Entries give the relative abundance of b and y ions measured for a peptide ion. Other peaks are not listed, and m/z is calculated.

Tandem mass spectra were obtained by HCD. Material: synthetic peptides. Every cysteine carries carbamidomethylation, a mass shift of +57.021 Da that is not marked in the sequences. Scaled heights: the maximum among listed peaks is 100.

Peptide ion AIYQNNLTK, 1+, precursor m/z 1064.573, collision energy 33
* mass=147.113, height=5, label=y1
* mass=185.128, height=33, label=b2
* mass=248.160, height=34, label=y2
* mass=348.192, height=31, label=b3
* mass=361.245, height=26, label=y3
* mass=475.287, height=67, label=y4
* mass=476.250, height=26, label=b4
* mass=589.330, height=100, label=y5
* mass=590.293, height=31, label=b5
* mass=704.336, height=55, label=b6
* mass=717.389, height=44, label=y6
* mass=817.420, height=37, label=b7
* mass=880.452, height=78, label=y7
* mass=918.468, height=5, label=b8
* mass=993.536, height=8, label=y8

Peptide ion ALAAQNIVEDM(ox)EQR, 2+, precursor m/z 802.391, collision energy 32
* mass=175.119, height=10, label=y1
* mass=185.128, height=59, label=b2
* mass=256.166, height=73, label=b3
* mass=303.178, height=17, label=y2
* mass=327.203, height=24, label=b4
* mass=432.220, height=6, label=y3
* mass=455.261, height=8, label=b5
* mass=461.700, height=1, label=y7 2+
* mass=518.242, height=1, label=y8 2+
* mass=569.304, height=13, label=b6
* mass=579.255, height=19, label=y4
* mass=639.293, height=1, label=y10 2+
* mass=682.388, height=11, label=b7
* mass=694.282, height=25, label=y5
* mass=781.457, height=2, label=b8
* mass=823.325, height=54, label=y6
* mass=922.393, height=100, label=y7
* mass=1035.478, height=27, label=y8
* mass=1149.521, height=41, label=y9
* mass=1277.579, height=15, label=y10
* mass=1348.616, height=9, label=y11
* mass=1419.653, height=6, label=y12

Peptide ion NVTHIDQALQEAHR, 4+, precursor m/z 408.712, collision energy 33
* mass=156.593, height=10, label=y2 2+
* mass=175.119, height=53, label=y1
* mass=192.111, height=9, label=y3 2+
* mass=214.119, height=6, label=b2
* mass=251.805, height=2, label=y6 3+
* mass=256.632, height=3, label=y4 2+
* mass=312.178, height=14, label=y2
* mass=320.662, height=14, label=y5 2+
* mass=377.204, height=26, label=y6 2+
* mass=383.215, height=64, label=y3
* mass=404.701, height=1, label=b7 2+
* mass=412.722, height=15, label=y7 2+
* mass=439.893, height=2, label=y11 3+
* mass=452.225, height=3, label=b4
* mass=473.576, height=3, label=y12 3+
* mass=476.752, height=1, label=y8 2+
* mass=512.258, height=100, label=y4
* mass=534.265, height=3, label=y9 2+
* mass=590.807, height=4, label=y10 2+
* mass=625.312, height=2, label=b11 2+
* mass=640.316, height=89, label=y5
* mass=659.337, height=2, label=y11 2+
* mass=680.336, height=2, label=b6
* mass=753.400, height=15, label=y6
* mass=808.395, height=3, label=b7
* mass=824.437, height=5, label=y7
* mass=879.432, height=3, label=b8
* mass=1067.523, height=2, label=y9

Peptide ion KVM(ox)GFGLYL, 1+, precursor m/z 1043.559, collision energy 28
* mass=375.206, height=29, label=b3
* mass=432.228, height=12, label=b4
* mass=579.296, height=32, label=b5
* mass=636.317, height=13, label=b6
* mass=749.401, height=100, label=b7
* mass=816.396, height=18, label=y7
* mass=912.465, height=92, label=b8

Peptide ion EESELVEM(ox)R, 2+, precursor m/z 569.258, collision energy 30
* mass=175.119, height=10, label=y1
* mass=259.092, height=28, label=b2
* mass=275.636, height=2, label=y4 2+
* mass=322.154, height=23, label=y2
* mass=332.178, height=5, label=y5 2+
* mass=346.124, height=5, label=b3
* mass=440.216, height=2, label=y7 2+
* mass=451.197, height=91, label=y3
* mass=475.167, height=5, label=b4
* mass=550.265, height=100, label=y4
* mass=588.251, height=3, label=b5
* mass=663.349, height=73, label=y5
* mass=792.392, height=20, label=y6
* mass=879.424, height=62, label=y7
* mass=1008.467, height=2, label=y8

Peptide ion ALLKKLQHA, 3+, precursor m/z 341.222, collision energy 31
* mass=185.128, height=15, label=b2
* mass=227.114, height=91, label=y2
* mass=355.172, height=20, label=y3
* mass=362.727, height=40, label=y6 2+
* mass=419.269, height=32, label=y7 2+
* mass=468.257, height=34, label=y4
* mass=475.811, height=6, label=y8 2+
* mass=596.352, height=100, label=y5
* mass=724.446, height=39, label=y6
* mass=837.531, height=4, label=y7

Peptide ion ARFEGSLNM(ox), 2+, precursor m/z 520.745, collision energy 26
* mass=166.053, height=70, label=y1
* mass=228.146, height=5, label=b2
* mass=280.096, height=56, label=y2
* mass=324.659, height=1, label=b6 2+
* mass=375.214, height=4, label=b3
* mass=381.201, height=3, label=b7 2+
* mass=393.180, height=7, label=y3
* mass=438.222, height=4, label=b8 2+
* mass=504.257, height=22, label=b4
* mass=537.234, height=4, label=y5
* mass=561.278, height=12, label=b5
* mass=648.310, height=42, label=b6
* mass=761.394, height=100, label=b7
* mass=813.345, height=4, label=y7
* mass=875.437, height=93, label=b8

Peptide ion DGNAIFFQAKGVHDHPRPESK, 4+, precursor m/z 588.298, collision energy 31
* mass=147.113, height=52, label=y1
* mass=173.056, height=8, label=b2
* mass=234.145, height=38, label=y2
* mass=287.099, height=31, label=b3
* mass=358.136, height=27, label=b4
* mass=425.730, height=51, label=y7 2+
* mass=460.240, height=9, label=y4
* mass=529.278, height=8, label=y14 3+
* mass=551.773, height=23, label=y9 2+
* mass=578.301, height=41, label=y15 3+
* mass=627.324, height=86, label=y16 3+
* mass=629.818, height=38, label=y11 2+
* mass=693.865, height=28, label=y12 2+
* mass=706.349, height=12, label=b19 3+
* mass=713.394, height=56, label=y6
* mass=729.384, height=61, label=y13 2+
* mass=735.359, height=17, label=b20 3+
* mass=793.413, height=44, label=y14 2+
* mass=850.453, height=37, label=y7
* mass=866.948, height=100, label=y15 2+
* mass=940.482, height=48, label=y16 2+
* mass=1102.535, height=11, label=b20 2+
* mass=1102.539, height=11, label=y9